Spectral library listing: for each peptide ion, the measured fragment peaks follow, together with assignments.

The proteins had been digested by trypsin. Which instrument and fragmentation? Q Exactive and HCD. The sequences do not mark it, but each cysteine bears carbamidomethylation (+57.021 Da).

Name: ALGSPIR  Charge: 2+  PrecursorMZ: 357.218
110.07 1
112.09 2 imm. R-NH3
115.09 1
116.07 2
120.08 3
129.10 7
130.05 1
130.09 4
143.12 2 LG-CO internal
145.06 1 GS internal
147.11 12
155.08 1
157.13 72 a2
158.09 4 y1-NH3
171.11 4 LG internal
175.12 19 y1
183.15 16 PI-CO internal
185.13 14 b2
193.13 2
211.14 9 PI internal
221.15 1
224.10 3 GSP-H2O internal
227.64 1 y4-H2O²⁺
240.13 1 LGS-H2O internal
242.12 2 GSP internal
242.15 2 b3
242.19 2
251.15 1
256.15 1 y5-H2O²⁺
258.14 1 LGS internal
260.20 8
270.97 3
272.16 6
284.12 3
285.01 6
287.01 25
288.20 1 y2
302.92 1
305.02 4
312.69 1 y6-H2O²⁺
312.86 2
324.99 1
326.69 2
327.20 2
333.86 2
338.93 1
341.02 1
343.00 3
359.03 19
368.23 13 y3-NH3
375.08 3
385.26 12 y3
397.21 1
446.26 3
455.26 1 y4-NH3
472.29 8 y4
494.27 1
499.30 2
511.30 12 y5-H2O
512.29 4
529.31 100 y5
539.29 1
543.31 3
600.34 5
642.39 4 y6
Estimated confidence: firm, 99%